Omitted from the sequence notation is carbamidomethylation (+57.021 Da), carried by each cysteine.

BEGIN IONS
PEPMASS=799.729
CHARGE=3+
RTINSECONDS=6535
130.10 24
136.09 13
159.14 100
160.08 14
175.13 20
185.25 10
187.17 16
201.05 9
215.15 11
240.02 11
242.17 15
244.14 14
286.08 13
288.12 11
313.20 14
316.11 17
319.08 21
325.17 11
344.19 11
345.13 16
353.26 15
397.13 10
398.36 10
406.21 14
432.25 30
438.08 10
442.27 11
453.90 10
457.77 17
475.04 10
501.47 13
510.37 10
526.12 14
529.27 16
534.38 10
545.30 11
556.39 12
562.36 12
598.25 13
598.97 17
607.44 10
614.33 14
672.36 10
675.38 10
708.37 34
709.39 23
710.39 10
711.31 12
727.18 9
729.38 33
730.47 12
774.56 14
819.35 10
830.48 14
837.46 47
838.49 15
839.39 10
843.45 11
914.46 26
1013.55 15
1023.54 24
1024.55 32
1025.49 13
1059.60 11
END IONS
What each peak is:
mz,ion
136.09,imm Y
159.14,imm W
175.13,y1
242.17,b3-H2O
288.12,y2
345.13,y3
432.25,y4 or b5
545.30,y5
614.33,b7-H2O
708.37,y6
837.46,y7
838.49,y7 iso1
1023.54,y8
Rank 1: TGTTAEALQLDSWWEYLSGIR
Match probability: 0.90
Modifications: none
Formula: C108H161N27O35
Theoretical neutral mass: 2396.1648 Da
Cleavages seen: 7 of 20
From protein: Acetolactate synthase (ilvB, I7FZV4)
Taxon: Mycolicibacterium smegmatis
Order not fixed by the main ion series: T1-W13, L17-S18

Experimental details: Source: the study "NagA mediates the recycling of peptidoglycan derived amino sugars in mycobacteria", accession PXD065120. The sample was sourced from Mycolicibacterium smegmatis. Experimental condition: material: whole cells; medium: Middlebrook 7H9; time: mid-exponential phase (OD600 0.8); genotype: nagA deletion mutant. Digestion: trypsin. Instrument for these spectra: Orbitrap Fusion. Low-resolution MS/MS; allow 0.5 m/z on fragment masses.